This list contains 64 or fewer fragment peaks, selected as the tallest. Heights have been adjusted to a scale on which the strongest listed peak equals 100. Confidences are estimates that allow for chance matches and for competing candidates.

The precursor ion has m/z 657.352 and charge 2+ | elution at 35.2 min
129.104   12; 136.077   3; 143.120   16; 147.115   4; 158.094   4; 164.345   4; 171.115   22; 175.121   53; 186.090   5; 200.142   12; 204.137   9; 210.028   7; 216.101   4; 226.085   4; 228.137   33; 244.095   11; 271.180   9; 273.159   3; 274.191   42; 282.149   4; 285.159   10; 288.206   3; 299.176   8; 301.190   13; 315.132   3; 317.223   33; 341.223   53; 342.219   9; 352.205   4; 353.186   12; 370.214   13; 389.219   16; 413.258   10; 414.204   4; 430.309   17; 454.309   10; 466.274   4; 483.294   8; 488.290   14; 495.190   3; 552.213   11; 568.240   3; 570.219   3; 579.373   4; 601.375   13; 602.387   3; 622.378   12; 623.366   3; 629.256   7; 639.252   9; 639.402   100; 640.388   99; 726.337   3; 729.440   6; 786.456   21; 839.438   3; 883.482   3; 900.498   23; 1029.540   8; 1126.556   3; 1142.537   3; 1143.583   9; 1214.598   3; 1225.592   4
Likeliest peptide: VANENGQIVDVR [99%]
Formula: C54H92N18O20
Calculated mass: 1312.6735 Da
Explained intensity: 39%
Cleavages seen: 10 of 11
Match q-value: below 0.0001
Source protein: Rhodanese-like domain protein (C122C_2004, A0A9Q3SXN2)
Species: Leuconostoc gasicomitatum
Precursor neutral mass: 1312.689 Da
Fragment annotation: 143.120 = a2; 158.094 = y1-NH3; 171.115 = b2; 175.121 = y1; 274.191 = y2; 285.159 = b3; 299.176 = GQI internal; 315.132 = ANE internal; 341.223 = QIV internal; 389.219 = y3; 414.204 = b4; 488.290 = y4; 568.240 = b6-NH3; 601.375 = y5; 729.440 = y6; 786.456 = y7; 883.482 = y8-NH3; 900.498 = y8; 1029.540 = y9; 1126.556 = y10-NH3; 1143.583 = y10

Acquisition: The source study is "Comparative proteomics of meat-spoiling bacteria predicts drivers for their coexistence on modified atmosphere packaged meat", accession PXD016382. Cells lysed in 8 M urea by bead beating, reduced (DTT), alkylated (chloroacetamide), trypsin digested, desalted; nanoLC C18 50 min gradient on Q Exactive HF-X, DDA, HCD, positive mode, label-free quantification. Sample details: material: bacterial cells; medium: meat simulation medium; time: exponential growth phase. Proteolysis: trypsin. Spectra from Q Exactive HF-X, fragmentation method HCD.